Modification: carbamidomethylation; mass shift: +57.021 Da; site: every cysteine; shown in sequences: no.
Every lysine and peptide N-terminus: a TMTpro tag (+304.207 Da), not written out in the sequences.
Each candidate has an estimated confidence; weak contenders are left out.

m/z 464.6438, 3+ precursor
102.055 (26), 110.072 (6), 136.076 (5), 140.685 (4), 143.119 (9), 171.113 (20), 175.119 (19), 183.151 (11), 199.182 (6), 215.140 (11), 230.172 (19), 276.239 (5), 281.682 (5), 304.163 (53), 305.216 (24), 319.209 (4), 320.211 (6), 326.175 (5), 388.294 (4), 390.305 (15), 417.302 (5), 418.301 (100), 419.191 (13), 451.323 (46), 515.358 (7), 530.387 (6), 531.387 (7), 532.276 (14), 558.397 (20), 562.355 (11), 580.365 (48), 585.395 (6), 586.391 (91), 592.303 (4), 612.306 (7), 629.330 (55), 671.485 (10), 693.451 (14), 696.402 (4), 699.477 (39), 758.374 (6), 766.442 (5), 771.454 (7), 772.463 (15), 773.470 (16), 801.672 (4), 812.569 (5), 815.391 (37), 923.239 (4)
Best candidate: LPALLEK (fairly confident)
Precursor error: +3.7 ppm
Backbone bonds with an ion: 6 of 6
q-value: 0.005
Precursor neutral mass: 1390.910 Da
Identified fragments:
102.055 26 E immonium
110.072 6 unassigned
136.076 5 unassigned
140.685 4 unassigned
143.119 9 unassigned
171.113 20 unassigned
175.119 19 unassigned
183.151 11 unassigned
199.182 6 unassigned
215.140 11 unassigned
230.172 19 unassigned
276.239 5 unassigned
281.682 5 y2-H2O++
304.163 53 unassigned
305.216 24 whole tag
319.209 4 unassigned
320.211 6 unassigned
326.175 5 unassigned
388.294 4 unassigned
390.305 15 a1+
417.302 5 unassigned
418.301 100 b1+
419.191 13 unassigned
451.323 46 y1+
515.358 7 b2+
530.387 6 unassigned
531.387 7 unassigned
532.276 14 unassigned
558.397 20 a3+
562.355 11 y2-H2O+
580.365 48 y2+
585.395 6 unassigned
586.391 91 b3+
592.303 4 unassigned
612.306 7 unassigned
629.330 55 unassigned
671.485 10 a4+
693.451 14 y3+
696.402 4 unassigned
699.477 39 b4+
758.374 6 unassigned
766.442 5 unassigned
771.454 7 unassigned
772.463 15 unassigned
773.470 16 unassigned
801.672 4 unassigned
812.569 5 b5+
815.391 37 unassigned
923.239 4 unassigned

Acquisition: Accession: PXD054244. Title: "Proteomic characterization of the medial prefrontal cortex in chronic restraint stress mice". Sample organism: Mus musculus. Sample conditions: material: medial prefrontal cortex. Digested with trypsin. Data acquired on Orbitrap Fusion Lumos.